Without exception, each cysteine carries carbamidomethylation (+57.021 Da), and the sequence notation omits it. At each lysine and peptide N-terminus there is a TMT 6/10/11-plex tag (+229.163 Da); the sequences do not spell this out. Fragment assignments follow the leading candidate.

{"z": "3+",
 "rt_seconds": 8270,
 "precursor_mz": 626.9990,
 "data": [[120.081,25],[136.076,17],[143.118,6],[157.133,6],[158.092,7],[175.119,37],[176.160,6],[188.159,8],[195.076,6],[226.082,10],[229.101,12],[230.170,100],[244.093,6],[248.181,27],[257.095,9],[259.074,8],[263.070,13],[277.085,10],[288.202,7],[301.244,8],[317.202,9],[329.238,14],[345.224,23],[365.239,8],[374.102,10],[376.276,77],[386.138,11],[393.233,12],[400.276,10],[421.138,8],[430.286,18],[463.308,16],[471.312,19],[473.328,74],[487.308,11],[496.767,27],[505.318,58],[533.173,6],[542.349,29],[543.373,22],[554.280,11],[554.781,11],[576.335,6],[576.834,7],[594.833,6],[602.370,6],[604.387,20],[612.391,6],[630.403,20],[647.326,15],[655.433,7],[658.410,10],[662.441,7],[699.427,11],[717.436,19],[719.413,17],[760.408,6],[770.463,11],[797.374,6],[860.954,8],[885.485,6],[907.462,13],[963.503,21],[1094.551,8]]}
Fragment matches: 376.28 y(1) +K; 473.33 y(2) +P; 602.37 y(3) +E; 317.20 b(1) +S; 430.29 b(2) +I; 543.37 b(3) +L; 630.40 b(4) +S; 717.44 b(5) +S; 963.50 b(7) +MD; 612.39 b(4)-H2O; 699.43 b(5)-H2O; 421.14 int SSMD; 230.17 tag ion
Assignment: SILSSMDAENEPK
How sure: 99%
Explained intensity: 37%
Backbone bonds with an ion: 9 of 12
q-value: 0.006
From protein: Ubiquitin-protein ligase E3B (UBE3B, Q7Z3V4)
Location: 102-114
Organism: Homo sapiens

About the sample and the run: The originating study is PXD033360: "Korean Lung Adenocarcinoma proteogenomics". This sample is of Homo sapiens origin. Sample conditions: material: lung tissue; clinical group: never-smoker lung adenocarcinoma without EGFR or ALK alteration; extract: tryptic peptides, high-pH reversed-phase fraction, global proteome; fraction: 10. Proteolysis was carried out with trypsin. Tandem mass spectra were obtained on Q Exactive by means of HCD fragmentation.